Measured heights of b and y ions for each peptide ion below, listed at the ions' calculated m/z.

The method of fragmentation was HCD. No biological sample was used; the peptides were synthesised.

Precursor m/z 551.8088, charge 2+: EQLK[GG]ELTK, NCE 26
147.113 41 y1+
248.160 63 y2+
258.108 55 b2+
361.245 34 y3+
366.716 3 y5++
371.193 8 b3+
423.258 45 y6++
487.287 9 y7++
490.287 96 y4+
613.330 4 b4+
732.425 93 y5+
742.373 3 b5+
845.509 100 y6+
855.457 4 b6+
956.505 5 b7+
973.568 2 y7+

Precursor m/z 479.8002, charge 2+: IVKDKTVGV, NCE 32
118.086 7 y1+
175.108 20 y2+
213.160 19 b2+
274.176 3 y3+
373.724 47 y7++
375.224 2 y4+
392.750 3 b7++
421.261 2 b8++
423.258 21 y8++
456.282 4 b4+
503.319 8 y5+
584.377 2 b5+
618.346 35 y6+
685.424 5 b6+
746.441 100 y7+
784.493 5 b7+
841.514 2 b8+
845.509 13 y8+

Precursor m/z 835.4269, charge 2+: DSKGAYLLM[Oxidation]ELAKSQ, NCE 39
147.076 40 y1+
203.066 10 b2+
234.108 81 y2+
331.161 9 b3+
362.203 100 y3+
368.187 3 b7++
388.183 40 b4+
424.729 7 b8++
433.241 49 y4+
459.220 40 b5+
498.247 5 b9++
546.325 18 y5+
622.283 25 b6+
675.367 11 y6+
734.397 3 y13++
735.367 33 b7+
822.403 6 y7+
848.451 18 b8+
935.487 5 y8+
995.487 4 b9+
1048.571 3 y9+
1124.529 6 b10+
1211.634 2 y10+

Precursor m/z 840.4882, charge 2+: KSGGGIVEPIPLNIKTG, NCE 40
177.087 6 y2+
216.134 9 b2+
273.156 3 b3+
305.182 66 y3+
330.177 6 b4+
364.701 6 b8++
387.199 14 b5+
413.227 11 b9++
418.266 9 y4+
500.283 60 b6+
518.295 11 b11++
532.309 11 y5+
599.351 46 b7+
728.394 100 b8+
742.446 26 y7+
825.446 26 b9+
938.531 94 b10+
952.583 6 y9+
1035.583 3 b11+
1148.667 6 b12+
1262.710 9 b13+

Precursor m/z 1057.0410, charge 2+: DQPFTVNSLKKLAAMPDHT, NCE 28
244.093 19 b2+
257.124 34 y2+
341.146 9 b3+
372.151 5 y3+
469.204 84 y4+
488.214 5 b4+
589.262 7 b5+
600.245 21 y5+
671.282 16 y6+
742.319 15 y7+
802.373 3 b7+
813.438 9 y15++
855.403 16 y8+
928.982 11 b17++
935.498 100 y17++
983.498 23 y9+
997.512 31 b18++
999.527 29 y18++
1111.593 11 y10+
1258.679 4 b11+
1425.752 9 y13+
1442.800 5 b13+
1513.837 6 b14+

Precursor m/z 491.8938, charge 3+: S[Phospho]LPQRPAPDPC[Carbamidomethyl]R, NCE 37
175.119 16 y1+
216.605 2 y3++
322.645 3 y5++
335.150 2 y2+
432.202 100 y3+
484.740 3 y8++
547.229 3 y4+
548.769 12 y9++
597.296 38 y10++
644.282 7 y5+
812.372 12 y7+

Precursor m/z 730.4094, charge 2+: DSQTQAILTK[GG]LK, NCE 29
147.113 13 y1+
203.066 12 b2+
260.197 13 y2+
331.125 16 b3+
432.173 32 b4+
502.335 23 y3+
514.827 2 y8++
560.231 7 b5+
565.351 5 y9++
603.382 50 y4+
631.268 28 b6+
716.466 87 y5+
744.352 11 b7+
829.551 74 y6+
857.436 2 b8+
900.588 100 y7+
1028.646 53 y8+
1129.694 51 y9+

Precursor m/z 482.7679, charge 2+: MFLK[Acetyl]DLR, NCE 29
175.119 6 y1+
279.116 27 b2+
288.203 14 y2+
343.713 17 y5++
392.200 3 b3+
403.230 16 y3+
417.248 14 y6++
573.336 49 y4+
686.420 100 y5+
833.488 40 y6+

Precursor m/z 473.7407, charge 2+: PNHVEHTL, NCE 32
132.102 32 y1+
212.103 86 b2+
233.150 100 y2+
349.162 99 b3+
357.670 85 b6++
368.193 38 y6++
370.208 45 y3+
408.193 77 b7++
425.214 30 y7++
448.230 33 b4+
499.251 32 y4+
577.273 70 b5+
598.320 51 y5+
714.332 53 b6+
735.378 81 y6+
849.421 51 y7+

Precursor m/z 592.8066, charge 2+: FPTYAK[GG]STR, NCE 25
175.119 3 y1+
245.128 14 b2+
276.167 2 y2+
346.176 9 b3+
363.199 6 y3+
420.222 2 y6++
470.746 13 y7++
509.239 3 b4+
519.272 100 y8++
580.277 3 b5+
605.337 12 y4+
676.374 24 y5+
822.414 4 b6+
839.437 24 y6+
940.485 44 y7+
1010.494 1 b8+
1037.537 7 y8+

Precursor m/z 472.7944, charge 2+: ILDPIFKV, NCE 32
118.086 9 y1+
227.175 39 b2+
246.181 36 y2+
302.197 9 y5++
342.202 15 b3+
393.250 50 y3+
439.255 3 b4+
506.334 7 y4+
603.386 100 y5+
699.408 7 b6+
718.413 61 y6+
831.497 17 y7+

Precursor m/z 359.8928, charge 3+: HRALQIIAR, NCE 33
147.587 27 b2++
175.119 63 y1+
183.106 19 b3++
239.648 17 b4++
246.156 57 y2+
294.167 12 b2+
303.677 56 b5++
359.240 100 y3+
365.204 15 b3+
470.806 16 y8++
472.324 48 y4+
478.288 55 b4+
600.383 11 y5+
606.347 46 b5+

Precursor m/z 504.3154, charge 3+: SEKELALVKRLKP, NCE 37
116.071 100 y1+
173.092 3 b3++
217.082 20 b2+
244.166 4 y2+
321.227 3 y5++
329.674 1 b6++
345.177 5 b3+
370.761 4 y6++
427.303 4 y7++
462.821 8 y8++
474.219 20 b4+
513.351 10 y4+
519.363 11 y9++
577.848 2 b10++
583.885 15 y10++
587.304 9 b5+
634.390 2 b11++
641.446 34 y5+
647.932 18 y11++
658.341 17 b6+
698.438 9 b12++
712.453 1 y12++
740.514 29 y6+
771.425 5 b7+
853.598 13 y7+
870.493 1 b8+
924.635 15 y8+
1037.719 7 y9+
1166.762 4 y10+

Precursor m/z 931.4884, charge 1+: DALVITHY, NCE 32
187.071 14 b2+
300.155 100 b3+
319.140 83 y2+
399.224 58 b4+
420.188 49 y3+
512.308 10 b5+
533.272 22 y4+
613.356 9 b6+
632.340 6 y5+
745.424 3 y6+
750.414 5 b7+
816.461 4 y7+